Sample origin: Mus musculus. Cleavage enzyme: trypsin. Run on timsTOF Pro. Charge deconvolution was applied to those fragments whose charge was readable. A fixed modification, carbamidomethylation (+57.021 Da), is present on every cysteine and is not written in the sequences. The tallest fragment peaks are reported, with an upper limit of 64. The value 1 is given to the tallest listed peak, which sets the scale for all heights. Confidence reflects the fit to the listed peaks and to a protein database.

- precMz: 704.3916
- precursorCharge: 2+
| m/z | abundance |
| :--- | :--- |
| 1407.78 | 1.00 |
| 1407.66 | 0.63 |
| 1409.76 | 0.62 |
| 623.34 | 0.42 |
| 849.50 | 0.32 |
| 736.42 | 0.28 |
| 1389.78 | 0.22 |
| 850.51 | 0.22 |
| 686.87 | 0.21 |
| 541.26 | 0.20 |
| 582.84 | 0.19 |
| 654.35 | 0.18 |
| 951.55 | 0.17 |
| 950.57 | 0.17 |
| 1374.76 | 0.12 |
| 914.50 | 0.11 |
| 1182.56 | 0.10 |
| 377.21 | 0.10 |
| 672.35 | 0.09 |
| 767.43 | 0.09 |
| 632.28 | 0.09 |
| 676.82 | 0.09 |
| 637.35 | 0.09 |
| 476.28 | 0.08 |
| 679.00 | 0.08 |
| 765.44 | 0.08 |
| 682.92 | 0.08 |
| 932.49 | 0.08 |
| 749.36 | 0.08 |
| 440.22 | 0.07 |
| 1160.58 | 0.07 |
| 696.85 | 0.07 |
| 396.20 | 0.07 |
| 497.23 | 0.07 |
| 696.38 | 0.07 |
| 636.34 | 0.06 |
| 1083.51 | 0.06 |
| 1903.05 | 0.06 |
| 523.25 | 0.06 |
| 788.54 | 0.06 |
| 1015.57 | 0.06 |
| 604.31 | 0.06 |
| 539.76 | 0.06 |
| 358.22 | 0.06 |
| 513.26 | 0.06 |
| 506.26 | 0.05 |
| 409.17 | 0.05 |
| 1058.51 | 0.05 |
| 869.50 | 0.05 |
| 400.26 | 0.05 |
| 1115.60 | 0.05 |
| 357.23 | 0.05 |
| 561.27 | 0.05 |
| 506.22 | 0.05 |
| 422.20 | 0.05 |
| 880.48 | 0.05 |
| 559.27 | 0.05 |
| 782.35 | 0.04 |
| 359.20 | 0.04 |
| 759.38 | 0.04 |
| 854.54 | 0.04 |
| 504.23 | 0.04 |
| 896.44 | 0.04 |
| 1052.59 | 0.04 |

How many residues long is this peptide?
The peptide is 11 residues long.

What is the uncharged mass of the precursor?
Evaluating 2 × (m/z − 1.00728) gives 1406.769 Da.

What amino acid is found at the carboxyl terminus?
The residue is lysine (K).

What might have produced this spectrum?
ENK[+86.0368]TIIFVETK (strong, 90%)

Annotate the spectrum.
377.21 (y3), 440.22 (b3-H2O), 476.28 (y4), 541.26 (b4-H2O), 559.27 (b4), 582.84 (y9++), 623.34 (y5), 654.35 (b5-H2O), 672.35 (b5), 736.42 (y6), 767.43 (b6-H2O), 849.50 (y7), 914.50 (b7-H2O), 950.57 (y8), 1407.78 (prec)

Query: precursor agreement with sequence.
The calculated m/z is 704.3901, so the error is +2.1 ppm.

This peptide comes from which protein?
Probable ATP-dependent RNA helicase DDX17 (Ddx17, Q501J6), residues 339 to 349.